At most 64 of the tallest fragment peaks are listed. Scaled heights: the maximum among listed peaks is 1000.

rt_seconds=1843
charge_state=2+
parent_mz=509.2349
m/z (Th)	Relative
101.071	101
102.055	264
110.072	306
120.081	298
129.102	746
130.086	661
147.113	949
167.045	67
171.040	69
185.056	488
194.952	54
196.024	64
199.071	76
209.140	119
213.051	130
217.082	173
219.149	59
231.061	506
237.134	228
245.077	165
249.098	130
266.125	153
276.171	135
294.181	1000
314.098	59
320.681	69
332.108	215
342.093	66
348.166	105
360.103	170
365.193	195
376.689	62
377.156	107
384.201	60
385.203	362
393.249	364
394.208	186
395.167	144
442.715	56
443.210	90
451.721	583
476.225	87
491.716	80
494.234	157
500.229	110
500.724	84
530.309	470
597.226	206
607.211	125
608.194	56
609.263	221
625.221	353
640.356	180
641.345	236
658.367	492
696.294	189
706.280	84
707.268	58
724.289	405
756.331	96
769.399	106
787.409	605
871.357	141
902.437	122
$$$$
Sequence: DN(+0.98)EQHVFK
Match confidence: 0.99
Modifications: deamidation on N2; Elemental formula: C44H64N12O16; Calculated mass: 1016.4563 Da; Intensity explained: 86%; Backbone bonds with an ion: 7 of 7; From protein: Complement factor B (CFB, P00751); Species: Homo sapiens
Peak identities: 101.07 Q immonium, 102.06 E immonium, 110.07 H immonium, 120.08 F immonium, 129.10 y1-H2O, 130.09 y1-NH3, 147.11 y1, 209.14 internal HV-CO, 213.05 b2-H2O, 217.08 internal N(+0.98)E-CO, 231.06 b2, 237.13 internal HV, 245.08 internal N(+0.98)E, 266.13 internal QH, 276.17 y2-H2O, 294.18 y2, 332.11 a3, 342.09 b3-H2O, 360.10 b3, 365.19 internal QHV, 377.16 internal EQH-H2O, 384.20 internal HVF, 385.20 y6-H2O²⁺, 393.25 y3, 394.21 y6²⁺, 395.17 internal EQH, 442.72 y7-H2O²⁺, 443.21 y7-NH3²⁺, 451.72 y7²⁺, 494.23 internal EQHV, 500.23 p-H2O²⁺, 500.72 p-NH3²⁺, 530.31 y4, 597.23 a5, 607.21 b5-H2O, 608.19 b5-NH3, 625.22 b5, 641.35 y5-NH3, 658.37 y5, 696.29 a6, 706.28 b6-H2O, 707.27 b6-NH3, 724.29 b6, 769.40 y6-H2O, 787.41 y6, 871.36 b7, 902.44 y7

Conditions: The sample comes from Homo sapiens. Recorded for this sample: extract: depleted plasma, basic reversed-phase peptide fraction; fraction: 1. Enzyme used for proteolysis: trypsin. Fragment ions were generated by HCD.